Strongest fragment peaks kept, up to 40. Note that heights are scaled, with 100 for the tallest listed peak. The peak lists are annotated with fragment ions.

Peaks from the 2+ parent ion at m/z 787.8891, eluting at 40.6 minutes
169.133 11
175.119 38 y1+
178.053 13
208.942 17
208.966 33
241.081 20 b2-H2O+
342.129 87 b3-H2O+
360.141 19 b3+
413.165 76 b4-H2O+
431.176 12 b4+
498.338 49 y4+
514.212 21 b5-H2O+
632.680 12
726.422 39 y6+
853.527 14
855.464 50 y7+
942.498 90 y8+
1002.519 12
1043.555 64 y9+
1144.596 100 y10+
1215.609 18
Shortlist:
* [Acetyl]-SETATTSENNPLLR (0.99)
Modified residues: acetylation on the N-terminus
Theoretical neutral mass: 1573.7584 Da
Explained intensity: 84%
Bond coverage: 8 of 13
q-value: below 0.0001
Neutral mass: 1573.764 Da

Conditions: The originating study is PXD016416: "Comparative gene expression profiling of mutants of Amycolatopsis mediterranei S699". This one is from Amycolatopsis mediterranei S699. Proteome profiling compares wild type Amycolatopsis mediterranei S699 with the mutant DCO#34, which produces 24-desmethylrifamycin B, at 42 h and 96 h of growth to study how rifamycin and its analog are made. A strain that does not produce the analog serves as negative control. The sample: material: cells. Protein digestion was performed with trypsin. Recorded on Q Exactive.